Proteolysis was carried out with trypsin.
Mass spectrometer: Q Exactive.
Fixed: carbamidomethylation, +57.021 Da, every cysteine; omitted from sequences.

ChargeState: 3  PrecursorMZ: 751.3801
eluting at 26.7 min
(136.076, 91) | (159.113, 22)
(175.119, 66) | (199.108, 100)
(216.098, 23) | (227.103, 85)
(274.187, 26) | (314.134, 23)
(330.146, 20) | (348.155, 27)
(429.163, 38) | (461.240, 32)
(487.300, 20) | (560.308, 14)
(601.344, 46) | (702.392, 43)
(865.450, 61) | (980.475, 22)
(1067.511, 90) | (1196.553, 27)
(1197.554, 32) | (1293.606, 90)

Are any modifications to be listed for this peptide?
Modifications to report: none.

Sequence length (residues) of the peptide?
The peptide is 20 residues long.

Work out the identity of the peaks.
| m/z | ion |
|---|---|
| 175.119 | y1 |
| 274.187 | y2 |
| 487.300 | y4 |
| 601.344 | y5 |
| 702.392 | y6 |
| 865.450 | y7 |
| 980.475 | y8 |
| 1067.511 | y9 |
| 1196.553 | y10 |
| 1293.606 | y11 |
| 159.113 | a2 |
| 199.108 | int PE-CO |
| 216.098 | int TN |
| 227.103 | int PE |
| 314.134 | int PES |
| 330.146 | int PSY-H2O |
| 348.155 | int PSY |
| 429.163 | int PESD |
| 461.240 | int PSYL |
| 560.308 | int PSYLV |
| 136.076 | immonium Y |
| 1197.554 | y10 13C |

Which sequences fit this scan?
VSVNPSYLVPESDYTNNVVR
Reliability: 99%

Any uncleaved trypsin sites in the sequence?
None were missed.

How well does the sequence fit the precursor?
Against the calculated m/z of 751.3780, the error is +2.8 ppm.

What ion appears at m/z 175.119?
The ion y1 accounts for m/z 175.119: the last residue (R), charge 1+.

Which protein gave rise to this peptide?
Protein-lysine 6-oxidase (Lox, P28301), residues 372 to 391.